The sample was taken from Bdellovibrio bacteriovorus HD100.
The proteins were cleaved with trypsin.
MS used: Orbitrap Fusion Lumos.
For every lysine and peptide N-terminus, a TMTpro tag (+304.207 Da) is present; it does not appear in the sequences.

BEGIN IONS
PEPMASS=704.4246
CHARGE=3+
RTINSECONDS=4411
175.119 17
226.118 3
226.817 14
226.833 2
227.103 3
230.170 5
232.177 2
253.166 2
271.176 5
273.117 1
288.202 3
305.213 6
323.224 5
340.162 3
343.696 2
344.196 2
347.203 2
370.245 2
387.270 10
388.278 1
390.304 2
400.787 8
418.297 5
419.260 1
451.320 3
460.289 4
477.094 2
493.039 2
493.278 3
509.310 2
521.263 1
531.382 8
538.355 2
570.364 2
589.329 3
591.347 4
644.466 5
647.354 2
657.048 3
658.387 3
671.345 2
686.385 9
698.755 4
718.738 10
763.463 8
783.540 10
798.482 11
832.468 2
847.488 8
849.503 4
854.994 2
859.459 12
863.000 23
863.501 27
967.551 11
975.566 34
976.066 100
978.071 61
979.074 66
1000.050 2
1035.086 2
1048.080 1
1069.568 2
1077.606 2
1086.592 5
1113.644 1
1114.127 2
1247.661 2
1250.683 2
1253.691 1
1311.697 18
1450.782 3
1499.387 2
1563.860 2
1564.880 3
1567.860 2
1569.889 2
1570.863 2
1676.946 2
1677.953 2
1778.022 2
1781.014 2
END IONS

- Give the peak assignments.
  y1 175.12, y2 288.20, y3 387.27, y6 658.39, y8 859.46, y10 1086.59, y12 1311.70, y15^2+ 847.49, b1 418.30, b2 531.38, b3 644.47, b4^2+ 400.79, b7^2+ 570.36, b12^2+ 798.48, b13^2+ 863.00, y2-NH3 271.18, y3-NH3 370.25, y10-NH3 1069.57, y12-H2O^2+ 647.35, y13-NH3 1450.78, y14-NH3 1563.86, y15-NH3 1676.95, b4-NH3 783.54, a1 390.30, precursor-NH3^3+ 698.76, int. SNA 273.12, int. PQN 340.16, whole tag 305.21, b13^2+ M+1 863.50, y15-NH3 M+1 1677.95

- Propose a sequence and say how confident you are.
  1) ILLRPQNISNAAEVIR [99%]

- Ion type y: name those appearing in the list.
  y1, y2, y3, y6, y8, y10, y12 and y15.

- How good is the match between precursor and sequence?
  m/z (calc) = 704.4255; error = -1.3 ppm.

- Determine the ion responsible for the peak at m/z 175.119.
  The peak at m/z 175.119 is the ion y1, which here means the last residue (R), charge 1+.

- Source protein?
  Acetyl-CoA hydrolase/transferase family protein (Bd1620, Q6MMK7), residues 332 to 347.